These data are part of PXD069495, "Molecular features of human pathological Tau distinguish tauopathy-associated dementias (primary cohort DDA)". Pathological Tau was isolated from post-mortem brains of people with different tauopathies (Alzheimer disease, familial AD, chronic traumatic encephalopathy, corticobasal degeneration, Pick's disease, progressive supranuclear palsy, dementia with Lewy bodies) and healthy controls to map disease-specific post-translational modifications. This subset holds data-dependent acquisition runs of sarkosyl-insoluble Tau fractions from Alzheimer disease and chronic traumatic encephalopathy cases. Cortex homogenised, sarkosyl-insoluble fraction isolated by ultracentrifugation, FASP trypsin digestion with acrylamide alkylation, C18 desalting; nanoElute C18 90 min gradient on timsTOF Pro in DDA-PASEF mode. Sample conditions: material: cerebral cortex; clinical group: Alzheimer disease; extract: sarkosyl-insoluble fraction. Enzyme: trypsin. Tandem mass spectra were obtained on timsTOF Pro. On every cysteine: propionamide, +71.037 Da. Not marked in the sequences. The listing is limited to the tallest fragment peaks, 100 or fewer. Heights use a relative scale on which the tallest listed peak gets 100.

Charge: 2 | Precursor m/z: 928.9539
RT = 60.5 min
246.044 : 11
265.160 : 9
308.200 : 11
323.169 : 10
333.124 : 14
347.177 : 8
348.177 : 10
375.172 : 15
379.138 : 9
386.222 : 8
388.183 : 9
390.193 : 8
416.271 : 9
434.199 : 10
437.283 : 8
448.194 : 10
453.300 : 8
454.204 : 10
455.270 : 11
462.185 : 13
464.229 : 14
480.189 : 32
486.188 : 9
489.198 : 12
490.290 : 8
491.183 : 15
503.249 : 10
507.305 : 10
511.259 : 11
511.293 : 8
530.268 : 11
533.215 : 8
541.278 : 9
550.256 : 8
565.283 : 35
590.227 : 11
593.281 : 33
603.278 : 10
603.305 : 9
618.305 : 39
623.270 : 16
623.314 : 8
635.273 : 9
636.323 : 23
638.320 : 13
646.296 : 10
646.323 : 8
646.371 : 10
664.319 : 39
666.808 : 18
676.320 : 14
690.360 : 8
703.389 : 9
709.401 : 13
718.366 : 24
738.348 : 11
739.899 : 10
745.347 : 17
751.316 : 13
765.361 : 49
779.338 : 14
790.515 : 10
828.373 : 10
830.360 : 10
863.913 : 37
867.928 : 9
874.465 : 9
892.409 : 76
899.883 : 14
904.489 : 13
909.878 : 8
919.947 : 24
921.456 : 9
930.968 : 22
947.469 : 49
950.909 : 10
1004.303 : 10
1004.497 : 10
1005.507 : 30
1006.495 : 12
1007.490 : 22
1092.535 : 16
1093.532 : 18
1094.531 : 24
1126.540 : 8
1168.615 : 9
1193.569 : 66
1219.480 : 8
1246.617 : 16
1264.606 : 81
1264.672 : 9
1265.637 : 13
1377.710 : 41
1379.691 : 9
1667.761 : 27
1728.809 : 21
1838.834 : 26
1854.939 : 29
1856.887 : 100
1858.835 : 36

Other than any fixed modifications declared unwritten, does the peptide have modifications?
No modification to report.

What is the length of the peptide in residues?
It contains 15 residues.

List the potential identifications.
{"TGCFIATSICCQQLR": "99%"}

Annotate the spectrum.
718.366: y5, 892.409: y6 +C, 1005.507: y7 +I, 503.249: y7^2+, 1092.535: y8 +S, 1193.569: y9 +T, 1264.606: y10 +A, 1377.710: y11 +I, 333.124: b3 +TGC, 480.189: b4 +F, 593.281: b5 +I, 664.319: b6 +A, 765.361: b7 +T, 1246.617: y10-H2O, 462.185: b4-H2O, 646.296: b6-H2O, 947.469: b9-H2O, 565.283: a5, 919.947: precursor-H2O^2+, 1856.887: precursor, 375.172: internal-SIC, 1093.532: y8 iso1, 1094.531: y8 iso2

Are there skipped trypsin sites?
Missed sites: 0.